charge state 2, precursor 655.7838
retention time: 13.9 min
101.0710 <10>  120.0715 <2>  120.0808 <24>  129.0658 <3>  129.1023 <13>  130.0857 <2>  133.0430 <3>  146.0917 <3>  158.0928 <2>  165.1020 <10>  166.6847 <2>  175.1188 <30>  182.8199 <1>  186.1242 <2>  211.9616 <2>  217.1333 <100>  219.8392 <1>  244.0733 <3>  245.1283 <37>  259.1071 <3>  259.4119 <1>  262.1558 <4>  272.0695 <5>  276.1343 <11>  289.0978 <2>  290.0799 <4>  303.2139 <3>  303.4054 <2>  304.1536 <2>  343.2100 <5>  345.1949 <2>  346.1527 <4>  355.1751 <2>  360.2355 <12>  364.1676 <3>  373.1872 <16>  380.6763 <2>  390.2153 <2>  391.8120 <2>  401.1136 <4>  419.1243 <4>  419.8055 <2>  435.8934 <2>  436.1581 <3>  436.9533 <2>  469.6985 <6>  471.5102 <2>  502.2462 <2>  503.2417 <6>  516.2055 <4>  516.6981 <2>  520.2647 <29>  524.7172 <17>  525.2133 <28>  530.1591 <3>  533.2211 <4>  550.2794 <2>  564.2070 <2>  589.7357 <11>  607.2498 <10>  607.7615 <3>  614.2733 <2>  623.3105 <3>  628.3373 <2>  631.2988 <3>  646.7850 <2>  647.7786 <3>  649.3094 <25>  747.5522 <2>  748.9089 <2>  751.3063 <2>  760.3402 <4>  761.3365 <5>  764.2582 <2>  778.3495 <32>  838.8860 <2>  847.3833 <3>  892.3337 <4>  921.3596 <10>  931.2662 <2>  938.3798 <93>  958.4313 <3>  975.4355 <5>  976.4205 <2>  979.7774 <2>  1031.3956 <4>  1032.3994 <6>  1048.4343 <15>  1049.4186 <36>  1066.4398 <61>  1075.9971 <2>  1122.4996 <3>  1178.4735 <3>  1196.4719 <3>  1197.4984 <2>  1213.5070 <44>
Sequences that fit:
- PFQC(cam)EEC(cam)GKR | near certain
Mods: carbamidomethylation on C4 and carbamidomethylation on C7; Molecular formula: C53H83N17O18S2; Theoretical neutral mass: 1309.5543 Da; Precursor error: -1.0 ppm; Neutral mass: 1309.553 Da; Order taken from the database: none
Peak annotations:
101.0710	immonium Q
120.0808	immonium F
133.0430	immonium C(cam)
158.0928	y1-17
175.1188	y1
186.1242	internal-GK
217.1333	a2
245.1283	b2
272.0695	internal-C(cam)E-18
276.1343	internal-FQ
289.0978	internal-QC(cam)
290.0799	internal-C(cam)E
303.2139	y2
343.2100	y3-17
345.1949	a3
346.1527	internal-C(cam)GK
355.1751	b3-18
360.2355	y3
373.1872	b3
380.6763	y6-18^2+
401.1136	internal-C(cam)EE-18
419.1243	internal-C(cam)EE
469.6985	y7^2+
503.2417	y4-17
520.2647	y4
524.7172	y8-18^2+
525.2133	y8-17^2+
533.2211	b4
631.2988	y5-18
646.7850	prec-18^2+
649.3094	y5
760.3402	y6-18
778.3495	y6
921.3596	y7-17
938.3798	y7
1048.4343	y8-18
1049.4186	y8-17
1066.4398	y8
1196.4719	y9-17
1213.5070	y9

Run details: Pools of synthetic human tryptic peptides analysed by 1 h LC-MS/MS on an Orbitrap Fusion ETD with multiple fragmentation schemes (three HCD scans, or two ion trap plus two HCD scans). Conditions of this sample: run type: standard. Fragmentation method: HCD. The sample consists of synthetic peptides.